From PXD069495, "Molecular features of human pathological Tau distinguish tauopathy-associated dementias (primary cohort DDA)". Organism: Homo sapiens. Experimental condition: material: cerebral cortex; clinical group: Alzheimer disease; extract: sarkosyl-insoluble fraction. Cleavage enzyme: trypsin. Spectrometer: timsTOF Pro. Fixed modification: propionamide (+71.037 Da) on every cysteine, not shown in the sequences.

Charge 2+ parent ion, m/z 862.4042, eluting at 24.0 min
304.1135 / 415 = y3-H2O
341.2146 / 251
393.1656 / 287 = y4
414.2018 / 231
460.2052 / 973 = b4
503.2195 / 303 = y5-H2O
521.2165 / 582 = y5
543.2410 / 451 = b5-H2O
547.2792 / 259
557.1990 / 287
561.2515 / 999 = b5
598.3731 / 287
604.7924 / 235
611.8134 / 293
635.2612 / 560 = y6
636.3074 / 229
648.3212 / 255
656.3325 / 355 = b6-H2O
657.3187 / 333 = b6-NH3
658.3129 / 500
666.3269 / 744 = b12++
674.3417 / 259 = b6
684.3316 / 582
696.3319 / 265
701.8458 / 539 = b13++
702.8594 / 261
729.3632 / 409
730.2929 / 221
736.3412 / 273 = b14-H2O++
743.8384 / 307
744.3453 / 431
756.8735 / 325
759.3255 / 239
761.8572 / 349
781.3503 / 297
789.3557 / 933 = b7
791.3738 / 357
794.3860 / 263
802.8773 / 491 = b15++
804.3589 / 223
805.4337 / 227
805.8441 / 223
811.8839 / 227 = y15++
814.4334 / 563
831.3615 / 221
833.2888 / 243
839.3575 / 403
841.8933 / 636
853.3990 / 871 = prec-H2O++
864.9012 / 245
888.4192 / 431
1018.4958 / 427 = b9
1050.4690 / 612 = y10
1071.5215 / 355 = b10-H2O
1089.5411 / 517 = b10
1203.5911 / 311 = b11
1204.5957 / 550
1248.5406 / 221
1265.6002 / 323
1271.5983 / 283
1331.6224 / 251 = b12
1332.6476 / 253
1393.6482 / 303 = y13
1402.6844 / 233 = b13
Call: TTQETIDKTANQASDT (prob. 99%)
Calculated mass: 1722.7908 Da
Precursor error: +1.8 ppm
Explained intensity: 51%
Residues whose order the peaks leave open: T2-Q3, K8-T9, S14-D15